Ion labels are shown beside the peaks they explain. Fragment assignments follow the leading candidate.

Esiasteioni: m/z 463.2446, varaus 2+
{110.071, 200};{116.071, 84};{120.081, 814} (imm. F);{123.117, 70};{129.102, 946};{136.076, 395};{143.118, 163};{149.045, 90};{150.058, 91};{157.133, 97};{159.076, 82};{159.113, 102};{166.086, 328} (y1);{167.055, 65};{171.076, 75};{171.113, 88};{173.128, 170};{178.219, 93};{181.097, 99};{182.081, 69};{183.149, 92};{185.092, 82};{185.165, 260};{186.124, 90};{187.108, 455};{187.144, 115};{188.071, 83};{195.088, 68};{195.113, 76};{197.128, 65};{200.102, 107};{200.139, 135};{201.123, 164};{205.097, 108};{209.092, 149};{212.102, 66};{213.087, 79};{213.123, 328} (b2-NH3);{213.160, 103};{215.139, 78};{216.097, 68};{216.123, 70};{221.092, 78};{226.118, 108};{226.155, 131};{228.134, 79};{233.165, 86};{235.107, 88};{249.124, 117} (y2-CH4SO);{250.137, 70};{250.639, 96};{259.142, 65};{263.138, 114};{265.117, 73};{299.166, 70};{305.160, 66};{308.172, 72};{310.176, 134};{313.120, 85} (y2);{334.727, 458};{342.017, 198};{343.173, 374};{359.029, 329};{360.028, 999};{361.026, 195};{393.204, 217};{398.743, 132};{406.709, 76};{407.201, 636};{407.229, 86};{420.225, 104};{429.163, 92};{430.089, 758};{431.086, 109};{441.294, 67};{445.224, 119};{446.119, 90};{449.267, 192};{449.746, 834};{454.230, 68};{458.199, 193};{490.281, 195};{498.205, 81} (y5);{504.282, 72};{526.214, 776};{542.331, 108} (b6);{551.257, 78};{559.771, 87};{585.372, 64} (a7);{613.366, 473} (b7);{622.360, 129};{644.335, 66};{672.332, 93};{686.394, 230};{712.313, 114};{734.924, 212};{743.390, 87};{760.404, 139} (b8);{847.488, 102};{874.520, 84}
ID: KTVVGGAM(ox)F 0.90
Mods: oxidation on M8
Monoisotopic mass: 924.4739 Da
Precursor mass error: +0.8 ppm
Share of listed intensity explained: 14%
Bond coverage: 4 of 8
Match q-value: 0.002
Source protein: Cytochrome c oxidase subunit 4 isoform 1, mitochondrial (COX4I1, P13073)

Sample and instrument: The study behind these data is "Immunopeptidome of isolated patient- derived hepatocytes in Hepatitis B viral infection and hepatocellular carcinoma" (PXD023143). This one is from Homo sapiens. Sample conditions: extract: HLA-I bound peptides (immunoprecipitation). The spectra come from peptides that were not subjected to protease digestion. Which instrument and fragmentation? Orbitrap Fusion Lumos and HCD.